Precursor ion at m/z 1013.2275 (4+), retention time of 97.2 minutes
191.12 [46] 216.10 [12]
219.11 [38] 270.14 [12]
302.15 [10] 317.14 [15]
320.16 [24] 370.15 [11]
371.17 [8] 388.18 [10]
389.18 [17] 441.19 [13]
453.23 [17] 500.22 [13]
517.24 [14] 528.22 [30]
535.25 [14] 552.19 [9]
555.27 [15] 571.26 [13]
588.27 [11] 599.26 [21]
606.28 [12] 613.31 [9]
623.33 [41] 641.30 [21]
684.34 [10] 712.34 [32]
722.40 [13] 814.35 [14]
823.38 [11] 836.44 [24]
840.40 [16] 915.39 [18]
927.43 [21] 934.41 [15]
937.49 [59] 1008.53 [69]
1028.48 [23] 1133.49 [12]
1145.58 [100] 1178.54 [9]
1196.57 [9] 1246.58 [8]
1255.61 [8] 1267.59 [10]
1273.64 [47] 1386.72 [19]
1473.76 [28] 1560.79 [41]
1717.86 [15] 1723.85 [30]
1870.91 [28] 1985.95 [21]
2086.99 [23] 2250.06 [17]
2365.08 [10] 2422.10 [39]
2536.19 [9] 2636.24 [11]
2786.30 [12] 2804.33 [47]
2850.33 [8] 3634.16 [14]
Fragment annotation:
ion	m/z
a2	191.12
int(SQ)	216.10
b2	219.11
int(PAT)	270.14
b3-H2O	302.15
int(TSQ)	317.14
b3	320.16
int(TMH)	370.15
int(TSQA)	388.18
b4-H2O	389.18
y3	453.23
b5-H2O	517.24
b5	535.25
int(PATIGD)	555.27
b6-H2O	588.27
b6	606.28
y5	623.33
y6	722.40
y7	836.44
y8	937.49
y9	1008.53
b11	1133.49
y10	1145.58
b12	1246.58
y11	1273.64
y12	1386.72
y13	1473.76
y14	1560.79
y15	1723.85
y16	1870.91
y17	1985.95
y18	2086.99
y19	2250.06
y20	2365.08
y21	2422.10
y23	2636.24
y25-H2O	2786.30
y25	2804.33
Candidates, best first:
1. AFTSQASATMHLPATIGDYTDFYSSLQHATNVGIMFR (0.99)
Modified residues: none
Calculated monoisotopic mass: 4048.9088 Da
Matched intensity: 72%
Backbone bonds with an ion: 25 of 36
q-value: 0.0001
Protein match: Fumarylacetoacetase (Fah, P25093)
Precursor neutral mass: 4048.881 Da
Order taken from the database: A1-F2, S4-Q5, S7-H11, P13-A14, T15-I16, G33-I34, M35-R37

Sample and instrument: Source species: Rattus norvegicus. Conditions of this sample: strain: Sprague-Dawley; material: liver tissue. The digest was prepared with trypsin. Data acquired on impact II.